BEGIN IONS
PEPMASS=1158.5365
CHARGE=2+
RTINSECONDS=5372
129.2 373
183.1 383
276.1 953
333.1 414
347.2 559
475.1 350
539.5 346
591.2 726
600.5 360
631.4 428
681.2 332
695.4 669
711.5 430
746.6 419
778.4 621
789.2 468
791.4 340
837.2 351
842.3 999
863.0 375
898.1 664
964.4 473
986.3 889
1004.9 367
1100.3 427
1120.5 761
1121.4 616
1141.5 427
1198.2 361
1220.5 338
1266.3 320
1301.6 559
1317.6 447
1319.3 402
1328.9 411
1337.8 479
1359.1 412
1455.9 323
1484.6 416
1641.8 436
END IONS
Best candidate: FQAQSLGTTYVYDFPEM[Oxidation]FR
Est. probability: 90%
Other contenders: none in contention
Modified residues: oxidation on M17 | Precursor mass error: +0.7 ppm | Matched intensity: 28% | Bond coverage: 7 of 18 | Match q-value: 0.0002 | Protein match: acetyl-CoA carboxylase (LOC108715603, A0A1L8HZX3) | Position in protein: 1675-1693 | Species: Xenopus laevis | Neutral mass: 2315.058 Da
Assignments:
842.3	y6
276.1	b2
1120.5	y8
695.4	y5
1121.4	y8 isotope
347.2	b3
1641.8	y13
475.1	b4

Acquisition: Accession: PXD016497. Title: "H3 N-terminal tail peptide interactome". Sampled organism(s): Xenopus laevis. The sample: material: egg extract; extract: biotinylated H3.3 N-terminal tail peptide pull-down, streptavidin beads. Protein cleavage by trypsin. Instrument used: Orbitrap Fusion. Fragmentation used: HCD. MS2 resolution: low (0.5 m/z tolerance).